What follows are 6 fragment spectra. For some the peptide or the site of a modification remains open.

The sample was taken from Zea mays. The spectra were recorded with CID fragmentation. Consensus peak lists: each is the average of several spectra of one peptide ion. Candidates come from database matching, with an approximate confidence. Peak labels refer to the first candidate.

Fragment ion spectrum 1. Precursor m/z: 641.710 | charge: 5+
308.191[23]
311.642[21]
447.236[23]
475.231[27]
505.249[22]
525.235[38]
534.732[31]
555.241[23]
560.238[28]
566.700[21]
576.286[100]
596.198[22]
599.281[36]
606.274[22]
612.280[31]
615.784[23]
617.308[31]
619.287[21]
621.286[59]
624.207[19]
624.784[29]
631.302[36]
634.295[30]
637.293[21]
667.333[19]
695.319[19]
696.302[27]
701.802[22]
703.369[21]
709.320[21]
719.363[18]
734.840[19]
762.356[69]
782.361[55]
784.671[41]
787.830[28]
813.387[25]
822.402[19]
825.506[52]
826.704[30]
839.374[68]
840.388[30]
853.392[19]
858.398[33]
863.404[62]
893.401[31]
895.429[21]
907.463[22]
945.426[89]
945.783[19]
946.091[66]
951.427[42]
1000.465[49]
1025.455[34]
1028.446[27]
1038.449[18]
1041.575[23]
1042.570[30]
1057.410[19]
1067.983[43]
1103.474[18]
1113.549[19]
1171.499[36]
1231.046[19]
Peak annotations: 505.249 y4, 576.286 y5, 762.356 y6, 863.404 y7, 1000.465 y8, 1113.549 y9, 951.427 y17 2+, 893.401 y24 3+, 945.426 y26 3+, 475.231 TVHH internal
Proposed peptide: GLSIGVTVHHAAC[Carbamidomethyl]DGSGSTHFLHTWAVAC[Carbamidomethyl]R (90%)
Share of listed intensity explained: 25%
Cleavages seen: 9 of 29
Residues the ladder does not order: G1-I4, G5-V6, T7-C13, D14-F21, V27-R30

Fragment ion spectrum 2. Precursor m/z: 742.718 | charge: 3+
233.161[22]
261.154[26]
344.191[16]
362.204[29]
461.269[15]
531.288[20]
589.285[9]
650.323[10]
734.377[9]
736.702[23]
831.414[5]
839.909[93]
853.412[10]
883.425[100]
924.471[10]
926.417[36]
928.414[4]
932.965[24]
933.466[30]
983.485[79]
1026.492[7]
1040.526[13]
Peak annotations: 589.285 y6, 926.417 y9, 839.909 y16 2+, 883.425 y17 2+, 932.965 y18 2+, 983.485 y19 2+, 261.154 b2, 362.204 b3, 461.269 b4, 344.191 b3-H2O, 233.161 a2, 736.702 precursor-H2O 3+, 933.466 y18 2+ iso1
Proposed peptide: FLTVSPDSIQLVAEHAAANN[Deamidated]K (65%) or FLTVSPDSIQLVAEHAAAN[Deamidated]NK (25%)
Too few site-determining ions to place the modification firmly.

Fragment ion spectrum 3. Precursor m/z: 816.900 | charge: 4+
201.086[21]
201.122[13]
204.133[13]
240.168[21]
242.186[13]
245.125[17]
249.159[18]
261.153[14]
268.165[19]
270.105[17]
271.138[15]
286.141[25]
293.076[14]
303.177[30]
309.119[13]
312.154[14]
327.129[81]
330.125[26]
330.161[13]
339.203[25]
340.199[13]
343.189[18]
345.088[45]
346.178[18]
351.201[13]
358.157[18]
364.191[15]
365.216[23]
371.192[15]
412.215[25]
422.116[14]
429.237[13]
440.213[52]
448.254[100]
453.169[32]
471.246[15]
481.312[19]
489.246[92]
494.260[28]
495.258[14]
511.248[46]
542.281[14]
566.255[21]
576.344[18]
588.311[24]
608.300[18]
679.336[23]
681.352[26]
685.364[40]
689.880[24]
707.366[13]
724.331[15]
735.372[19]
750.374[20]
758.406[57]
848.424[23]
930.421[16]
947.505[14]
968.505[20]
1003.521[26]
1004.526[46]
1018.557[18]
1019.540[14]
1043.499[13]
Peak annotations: 261.153 y2, 489.246 y4, 245.125 y4 2+, 588.311 y5, 685.364 y6, 343.189 y6 2+, 848.424 y7, 201.086 b2, 453.169 b4, 566.255 b5, 679.336 b6, 750.374 b7, 724.331 b13 2+, 286.141 y5-NH3 2+, 1043.499 b19-H2O 2+, 312.154 LDT-H2O internal, 330.161 LDT internal
Proposed peptide: EAHDIIAYSFDQGVN[Deamidated]ILDTAEIYPVPMNK (75%) or EAHDIIAYSFDQ[Deamidated]GVNILDTAEIYPVPMNK (10%)
Too few site-determining ions to place the modification firmly.

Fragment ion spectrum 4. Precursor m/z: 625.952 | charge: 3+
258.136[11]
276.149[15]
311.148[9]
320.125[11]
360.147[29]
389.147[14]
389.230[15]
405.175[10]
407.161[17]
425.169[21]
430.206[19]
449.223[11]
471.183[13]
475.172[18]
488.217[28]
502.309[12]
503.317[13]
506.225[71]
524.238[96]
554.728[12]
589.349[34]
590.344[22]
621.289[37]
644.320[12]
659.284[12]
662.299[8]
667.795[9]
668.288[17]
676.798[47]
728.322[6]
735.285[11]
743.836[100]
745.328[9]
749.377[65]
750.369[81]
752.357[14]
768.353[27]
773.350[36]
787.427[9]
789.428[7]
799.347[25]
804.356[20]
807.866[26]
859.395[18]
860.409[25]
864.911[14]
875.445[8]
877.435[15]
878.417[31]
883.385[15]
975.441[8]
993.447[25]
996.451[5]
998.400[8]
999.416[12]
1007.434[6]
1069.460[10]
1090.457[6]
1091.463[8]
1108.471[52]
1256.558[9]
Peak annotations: 276.149 y2, 389.230 y3, 502.309 y4, 589.349 y5, 749.377 y6, 878.417 y7, 993.447 y8, 1108.471 y9, 554.728 y9 2+, 676.798 y11 2+, 425.169 b4, 524.238 b5, 621.289 b6, 311.148 b6 2+, 768.353 b7, 883.385 b8, 998.400 b9, 258.136 y2-H2O, 860.409 y7-H2O, 975.441 y8-H2O, 488.217 y8-H2O 2+, 1090.457 y9-H2O, 1091.463 y9-NH3, 667.795 y11-H2O 2+, 668.288 y11-NH3 2+, 864.911 y15-H2O 2+, 320.125 b3-H2O, 407.161 b4-H2O, 506.225 b5-H2O, 750.369 b7-H2O, 735.285 b13-H2O 2+, 360.147 PFD internal, 475.172 PFDD internal, 590.344 y5 iso1
Proposed peptide: EHASVPFDDQ[Deamidated]C[Carbamidomethyl]SILEK (99%)
Share of listed intensity explained: 67%
Cleavages seen: 11 of 15
Residues the ladder does not order: E1-S4, E15-K16

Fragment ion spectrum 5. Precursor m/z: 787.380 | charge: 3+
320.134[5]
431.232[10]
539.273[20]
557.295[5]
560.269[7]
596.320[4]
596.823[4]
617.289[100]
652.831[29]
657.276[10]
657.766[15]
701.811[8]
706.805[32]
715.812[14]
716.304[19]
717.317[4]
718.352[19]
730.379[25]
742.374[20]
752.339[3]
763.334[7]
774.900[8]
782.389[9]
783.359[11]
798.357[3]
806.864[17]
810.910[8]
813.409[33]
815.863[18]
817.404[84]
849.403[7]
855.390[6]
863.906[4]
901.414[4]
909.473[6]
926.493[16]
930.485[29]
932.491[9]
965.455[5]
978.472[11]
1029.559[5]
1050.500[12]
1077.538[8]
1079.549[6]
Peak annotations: 431.232 y3, 560.269 y4, 617.289 y5, 730.379 y6, 817.404 y7, 930.485 y8, 1029.559 y9, 813.409 y14 2+, 863.906 y15 2+, 715.812 b13 2+, 815.863 b15 2+, 965.455 b18 2+, 855.390 y15-NH3 2+, 717.317 b7-H2O, 657.276 b12-H2O 2+, 657.766 b12-NH3 2+, 706.805 b13-H2O 2+, 763.334 b14-H2O 2+, 806.864 b15-H2O 2+, 716.304 b13 2+ iso1
Proposed peptide: FNGLDSTHDWASVLSLGEQQR (90%)
Share of listed intensity explained: 65%
Cleavages seen: 9 of 20
Residues the ladder does not order: F1-S6, H8-S12, Q19-R21

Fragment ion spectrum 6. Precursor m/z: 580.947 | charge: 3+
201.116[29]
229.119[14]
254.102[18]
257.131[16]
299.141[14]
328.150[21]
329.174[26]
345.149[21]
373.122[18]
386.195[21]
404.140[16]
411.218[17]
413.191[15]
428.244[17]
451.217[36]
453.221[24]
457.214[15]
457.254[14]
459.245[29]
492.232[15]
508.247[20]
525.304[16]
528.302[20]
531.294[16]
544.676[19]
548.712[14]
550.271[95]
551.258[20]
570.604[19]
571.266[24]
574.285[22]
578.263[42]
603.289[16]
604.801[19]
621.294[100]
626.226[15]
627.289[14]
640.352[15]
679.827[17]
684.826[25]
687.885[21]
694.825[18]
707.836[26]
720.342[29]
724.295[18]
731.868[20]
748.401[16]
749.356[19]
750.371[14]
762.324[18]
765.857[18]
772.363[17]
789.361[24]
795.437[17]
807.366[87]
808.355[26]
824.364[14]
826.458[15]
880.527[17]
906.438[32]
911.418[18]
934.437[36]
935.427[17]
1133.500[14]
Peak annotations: 621.294 y6, 807.366 y7, 906.438 y8, 749.356 y13 2+, 720.342 b7, 934.437 b9, 603.289 y6-H2O, 789.361 y7-H2O, 345.149 WAS internal, 935.427 b9 iso1
Proposed peptide: GADIVYTDVWASMGQK (90%)
Share of listed intensity explained: 25%
Cleavages seen: 5 of 15
Residues the ladder does not order: G1-D3, I4-T7, A11-K16